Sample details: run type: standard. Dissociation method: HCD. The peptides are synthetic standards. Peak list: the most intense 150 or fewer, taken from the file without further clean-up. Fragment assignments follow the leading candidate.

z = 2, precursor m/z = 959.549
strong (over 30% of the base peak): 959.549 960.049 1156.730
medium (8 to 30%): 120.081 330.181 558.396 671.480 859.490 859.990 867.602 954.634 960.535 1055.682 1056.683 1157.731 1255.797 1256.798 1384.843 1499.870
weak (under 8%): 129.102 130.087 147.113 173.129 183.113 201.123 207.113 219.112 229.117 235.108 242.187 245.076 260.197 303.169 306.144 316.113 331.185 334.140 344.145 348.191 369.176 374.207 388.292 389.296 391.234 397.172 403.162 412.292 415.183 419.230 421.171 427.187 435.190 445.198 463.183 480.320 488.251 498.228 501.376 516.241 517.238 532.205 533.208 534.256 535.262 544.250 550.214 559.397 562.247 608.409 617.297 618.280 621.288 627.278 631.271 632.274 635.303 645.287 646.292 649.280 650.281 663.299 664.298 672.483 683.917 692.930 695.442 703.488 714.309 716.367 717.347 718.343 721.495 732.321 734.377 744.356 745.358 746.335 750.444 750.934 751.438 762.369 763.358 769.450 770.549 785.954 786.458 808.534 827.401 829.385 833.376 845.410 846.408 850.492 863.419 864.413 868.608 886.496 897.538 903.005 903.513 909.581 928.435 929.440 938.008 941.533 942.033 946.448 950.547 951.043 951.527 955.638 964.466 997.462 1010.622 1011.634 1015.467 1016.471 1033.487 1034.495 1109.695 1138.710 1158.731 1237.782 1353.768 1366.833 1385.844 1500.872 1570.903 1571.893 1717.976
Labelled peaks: 147.113: y1 +K, 260.197: y2 +I, 388.292: y3 +K, 501.376: y4 +L, 558.396: y5 +G, 671.480: y6 +L, 770.549: y7 +V, 867.602: y8 +P, 954.634: y9 +S, 1055.682: y10 +T, 1156.730: y11 +T, 1255.797: y12 +V, 1384.843: y13 +E, 692.930: y13(2+), 1499.870: y14 +D, 750.444: y14(2+), 1570.903: y15 +A, 785.954: y15(2+), 1717.976: y16 +F, 859.490: y16(2+), 903.005: y17(2+) +S, 201.123: b2 +LS, 348.191: b3 +F, 419.230: b4 +A, 534.256: b5 +D, 663.299: b6 +E, 762.369: b7 +V, 863.419: b8 +T, 964.466: b9 +T, 886.496: b17(2+), 129.102: y1-18, 130.087: y1-17, 242.187: y2-18, 1138.710: y11-18, 1237.782: y12-18, 1366.833: y13-18, 683.917: y13-18(2+), 850.492: y16-18(2+), 183.113: b2-18, 330.181: b3-18, 516.241: b5-18, 645.287: b6-18, 744.356: b7-18, 845.410: b8-18, 946.448: b9-18, 1033.487: b10-18, 173.129: a2, 391.234: a4, 635.303: a6, 734.377: a7, 950.547: p-18(2+), 959.549: p(2+), 207.113: int. SF-28, 219.112: int. FA, 229.117: int. EV, 235.108: int. SF, 245.076: int. DE, 306.144: int. SFA, 316.113: int. ADE, 334.140: int. FAD, 344.145: int. DEV, 412.292: int. LGLK, 415.183: int. ADEV, 421.171: int. SFAD, 463.183: int. FADE, 480.320: int. PVLGL, 608.409: int. PVLGLK, 120.081: imm(F), 331.185: b3-18 13C, 389.296: y3 13C, 535.262: b5 13C, 559.397: y5 13C, 646.292: b6-18 13C, 664.298: b6 13C, 672.483: y6 13C, 745.358: b7-18 13C, 786.458: y15(2+) 13C, 846.408: b8-18 13C, 859.990: y16(2+) 13C, 868.608: y8 13C, 903.513: y17(2+) 13C, 951.043: p-18(2+) 13C, 955.638: y9 13C, 960.049: p(2+) 13C, 1034.495: b10-18 13C, 1056.683: y10 13C, 1157.731: y11 13C, 1158.731: y11 13C2, 1256.798: y12 13C, 1385.844: y13 13C, 1500.872: y14 13C, 1571.893: y15 13C
Matches:
#1 LSFADEVTTSPVLGLKIK, probability 0.99
PTMs: none | Chemical formula: C88H148N20O27 | Theoretical neutral mass: 1917.0823 Da | Bond coverage: 17 of 17 | Precursor neutral mass: 1917.083 Da